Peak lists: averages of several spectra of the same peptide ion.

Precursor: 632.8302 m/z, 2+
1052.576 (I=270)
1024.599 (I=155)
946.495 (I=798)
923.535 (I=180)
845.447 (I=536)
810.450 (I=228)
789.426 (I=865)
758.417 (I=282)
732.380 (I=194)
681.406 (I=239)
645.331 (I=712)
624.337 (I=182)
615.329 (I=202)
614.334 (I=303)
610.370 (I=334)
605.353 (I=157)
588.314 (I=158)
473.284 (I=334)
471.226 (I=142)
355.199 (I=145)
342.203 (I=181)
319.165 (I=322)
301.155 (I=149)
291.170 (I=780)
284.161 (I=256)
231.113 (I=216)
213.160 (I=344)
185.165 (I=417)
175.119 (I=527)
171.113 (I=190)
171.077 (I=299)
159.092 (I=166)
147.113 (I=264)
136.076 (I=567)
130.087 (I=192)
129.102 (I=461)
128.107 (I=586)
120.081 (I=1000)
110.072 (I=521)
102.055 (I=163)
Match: (+42.01)-LYTSLGDAAVGR
ID confidence: almost certain, 99%
Runners-up: none found
Modified residues: acetylation on the N-terminus; Molecular formula: C55H89N15O19; Theoretical neutral mass: 1263.6459 Da; Protein's organism: Escherichia coli; Residues the ladder does not order: L1-Y2, A8-G11
Ions assigned: 128.107: a1; 136.076: immonium Y; 171.113: internal LG; 175.119: y1; 291.170: a2; 301.155: b2-H2O; 319.165: b2; 473.284: y5; 588.314: y6; 645.331: y7; 758.417: y8; 845.447: y9; 946.495: y10

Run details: The origin of the sample is Escherichia coli. Ion dissociation was performed by HCD.